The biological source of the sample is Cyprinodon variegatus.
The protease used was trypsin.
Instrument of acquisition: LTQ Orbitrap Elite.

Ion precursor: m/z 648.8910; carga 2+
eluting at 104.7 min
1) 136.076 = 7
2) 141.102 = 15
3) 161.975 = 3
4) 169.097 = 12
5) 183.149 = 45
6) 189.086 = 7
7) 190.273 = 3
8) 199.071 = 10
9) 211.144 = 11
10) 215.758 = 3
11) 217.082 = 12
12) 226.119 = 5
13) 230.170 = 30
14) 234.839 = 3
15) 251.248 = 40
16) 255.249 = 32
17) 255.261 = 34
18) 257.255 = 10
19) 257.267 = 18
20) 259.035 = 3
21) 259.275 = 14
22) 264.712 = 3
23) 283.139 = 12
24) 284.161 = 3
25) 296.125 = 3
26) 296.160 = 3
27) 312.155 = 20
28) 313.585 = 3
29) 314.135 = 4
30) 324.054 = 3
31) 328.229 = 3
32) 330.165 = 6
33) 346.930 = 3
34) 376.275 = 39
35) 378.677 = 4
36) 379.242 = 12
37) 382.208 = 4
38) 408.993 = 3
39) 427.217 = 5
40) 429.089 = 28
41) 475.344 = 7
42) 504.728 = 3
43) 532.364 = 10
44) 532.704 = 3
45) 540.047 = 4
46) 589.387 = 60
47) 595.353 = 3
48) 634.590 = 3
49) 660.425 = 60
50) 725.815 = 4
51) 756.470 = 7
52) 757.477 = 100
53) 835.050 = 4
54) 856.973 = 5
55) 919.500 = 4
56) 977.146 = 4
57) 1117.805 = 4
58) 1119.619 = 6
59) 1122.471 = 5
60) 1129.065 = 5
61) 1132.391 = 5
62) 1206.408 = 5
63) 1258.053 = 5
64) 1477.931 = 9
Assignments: PA-CO internal (141.102), PA internal (169.097), IP-CO internal (183.149), a2 (189.086), b2-H2O (199.071), IP internal (211.144), b2 (217.082), PAG internal (226.119), whole tag (230.170), PAGG internal (283.139), b3-H2O (312.155), b3 (330.165), y1 (376.275), y6^2 (379.242), PAGGV internal (382.208), b4 (427.217), y2 (475.344), y3 (532.364), y4 (589.387), y5 (660.425), y6 (757.477)
Leading candidate: DTIPIPAGGVK[TMT6plex] (prob. 0.99)
Chemical formula: C56[13C]4H102N13[15N]O17; Theoretical neutral mass: 1295.7652 Da; Cleavages seen: 9 of 10; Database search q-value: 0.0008; Organism: Cyprinodon variegatus; Neutral mass: 1295.767 Da; Residues the ladder does not order: D1-T2